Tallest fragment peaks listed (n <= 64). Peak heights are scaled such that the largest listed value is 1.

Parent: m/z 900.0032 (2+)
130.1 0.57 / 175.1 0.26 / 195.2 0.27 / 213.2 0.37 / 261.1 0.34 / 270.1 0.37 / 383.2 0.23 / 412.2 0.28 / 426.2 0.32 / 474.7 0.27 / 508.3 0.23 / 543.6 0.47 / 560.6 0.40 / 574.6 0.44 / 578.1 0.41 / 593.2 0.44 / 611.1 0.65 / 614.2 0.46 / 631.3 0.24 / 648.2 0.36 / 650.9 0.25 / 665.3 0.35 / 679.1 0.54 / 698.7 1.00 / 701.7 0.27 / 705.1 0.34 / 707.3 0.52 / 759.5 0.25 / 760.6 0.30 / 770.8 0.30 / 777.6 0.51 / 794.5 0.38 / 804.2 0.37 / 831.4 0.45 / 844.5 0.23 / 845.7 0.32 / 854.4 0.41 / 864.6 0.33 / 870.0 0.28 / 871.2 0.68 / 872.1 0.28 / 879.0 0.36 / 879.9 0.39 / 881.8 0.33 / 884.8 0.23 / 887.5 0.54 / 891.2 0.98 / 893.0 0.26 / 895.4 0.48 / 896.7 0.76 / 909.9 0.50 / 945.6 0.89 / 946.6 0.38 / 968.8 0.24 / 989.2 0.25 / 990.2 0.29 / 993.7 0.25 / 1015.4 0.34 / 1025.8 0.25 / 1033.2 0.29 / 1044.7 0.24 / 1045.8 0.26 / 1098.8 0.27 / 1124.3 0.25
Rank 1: GIVLVSWVWQAGGIASR
Estimated probability: 99%
Elemental formula: C84H131N23O21 | Theoretical neutral mass: 1797.9890 Da | Precursor mass error: +1.6 ppm | Backbone bonds with an ion: 8 of 16 | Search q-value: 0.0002 | Protein: C4-dicarboxylate ABC transporter (dctP, A0A1S1P477)
Matched peaks:
  175.1 y1
  270.1 b3
  383.2 b4
  560.6 y6
  631.3 y7
  759.5 y8
  891.2 p-H2O++
  945.6 y9
  946.6 y9 iso1
  1044.7 y10

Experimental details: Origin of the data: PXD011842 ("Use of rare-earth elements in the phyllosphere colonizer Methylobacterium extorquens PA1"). The sample originates from Methylorubrum extorquens PA1. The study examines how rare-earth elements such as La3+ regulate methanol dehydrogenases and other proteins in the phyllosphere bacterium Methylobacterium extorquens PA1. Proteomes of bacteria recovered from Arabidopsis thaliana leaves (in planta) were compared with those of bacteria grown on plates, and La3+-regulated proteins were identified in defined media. Experimental condition: strain: PA1; material: bacterial cells; setting: in planta (Arabidopsis thaliana phyllosphere). Enzymatic digestion was performed using trypsin. Instrument = Orbitrap Fusion; fragmentation = HCD. MS2 resolution: low (0.5 m/z tolerance).